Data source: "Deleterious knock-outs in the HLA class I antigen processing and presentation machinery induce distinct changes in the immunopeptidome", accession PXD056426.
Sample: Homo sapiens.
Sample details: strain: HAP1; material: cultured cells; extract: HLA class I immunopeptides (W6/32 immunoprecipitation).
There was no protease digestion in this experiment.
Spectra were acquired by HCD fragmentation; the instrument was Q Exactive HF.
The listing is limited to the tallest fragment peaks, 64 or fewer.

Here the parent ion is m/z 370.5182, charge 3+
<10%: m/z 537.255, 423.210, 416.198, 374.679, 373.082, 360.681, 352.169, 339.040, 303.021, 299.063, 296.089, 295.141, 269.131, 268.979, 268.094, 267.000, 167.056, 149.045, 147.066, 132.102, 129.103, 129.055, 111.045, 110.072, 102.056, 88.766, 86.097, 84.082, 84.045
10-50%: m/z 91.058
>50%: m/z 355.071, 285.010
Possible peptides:
* REHNPNTEL (confidence 0.90)
Molecular formula: C45H72N16O17; Error: +6.0 ppm; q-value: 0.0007; Measured neutral mass: 1108.533 Da
Assignments: y1 (132.10); b3 (423.21); b4 (537.26); b4^2 (269.13); b6^2 (374.68); b7-H2O^2 (416.20); imm E-H2O (84.05); imm L/I (86.10); imm E (102.06); imm H (110.07)